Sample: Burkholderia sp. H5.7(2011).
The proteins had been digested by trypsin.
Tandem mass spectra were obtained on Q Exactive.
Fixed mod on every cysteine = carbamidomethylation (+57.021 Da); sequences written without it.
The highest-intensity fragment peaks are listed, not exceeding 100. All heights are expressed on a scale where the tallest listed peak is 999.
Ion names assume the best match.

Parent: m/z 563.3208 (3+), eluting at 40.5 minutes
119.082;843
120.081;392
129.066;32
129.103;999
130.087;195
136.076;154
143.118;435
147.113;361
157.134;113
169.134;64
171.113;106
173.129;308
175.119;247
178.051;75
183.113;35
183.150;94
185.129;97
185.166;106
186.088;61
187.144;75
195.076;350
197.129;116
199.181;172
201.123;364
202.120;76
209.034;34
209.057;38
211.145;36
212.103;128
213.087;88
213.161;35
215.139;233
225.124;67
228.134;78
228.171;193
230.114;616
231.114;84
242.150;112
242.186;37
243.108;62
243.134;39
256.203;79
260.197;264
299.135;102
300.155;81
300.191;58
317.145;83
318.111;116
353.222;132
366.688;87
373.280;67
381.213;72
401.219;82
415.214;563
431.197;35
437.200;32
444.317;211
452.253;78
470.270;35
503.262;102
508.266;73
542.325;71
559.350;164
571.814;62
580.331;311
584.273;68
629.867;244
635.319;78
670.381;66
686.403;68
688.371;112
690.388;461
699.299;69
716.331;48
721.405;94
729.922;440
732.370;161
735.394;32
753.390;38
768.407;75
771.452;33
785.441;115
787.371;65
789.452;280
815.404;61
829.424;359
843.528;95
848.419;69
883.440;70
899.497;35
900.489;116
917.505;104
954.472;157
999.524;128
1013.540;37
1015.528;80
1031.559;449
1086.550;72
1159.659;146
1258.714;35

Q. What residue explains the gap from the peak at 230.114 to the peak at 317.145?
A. The residue matching the gap of 87.031 is serine (S), residue mass 87.032.

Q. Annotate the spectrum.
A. y1-H2O (129.10) | y1-NH3 (130.09) | y1 (147.11) | y3 2+ (187.14) | a2 (202.12) | b2-H2O (212.10) | b2-NH3 (213.09) | b2 (230.11) | y2-H2O (242.19) | y2 (260.20) | b3-H2O (299.14) | int(DAL) (300.16) | int(SIV) (300.19) | b3 (317.15) | int(MDA) (318.11) | y3 (373.28) | int(MDAL) (431.20) | y4 (444.32) | int(VKNQ) (470.27) | y5-NH3 (542.33) | y5 (559.35) | y10-NH3 2+ (571.81) | y10 2+ (580.33) | y11 2+ (629.87) | y12 2+ (686.40) | y6 (690.39) | y13-NH3 2+ (721.41) | y13 2+ (729.92) | y7-H2O (771.45) | y14-NH3 2+ (785.44) | y7 (789.45) | b8 (899.50) | y8-NH3 (900.49) | y8 (917.51) | y9-H2O (1013.54) | y9 (1031.56) | y10 (1159.66) | y11 (1258.71)

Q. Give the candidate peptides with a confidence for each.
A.
1. TQSIVKNQVMDALLK: very strong, 99%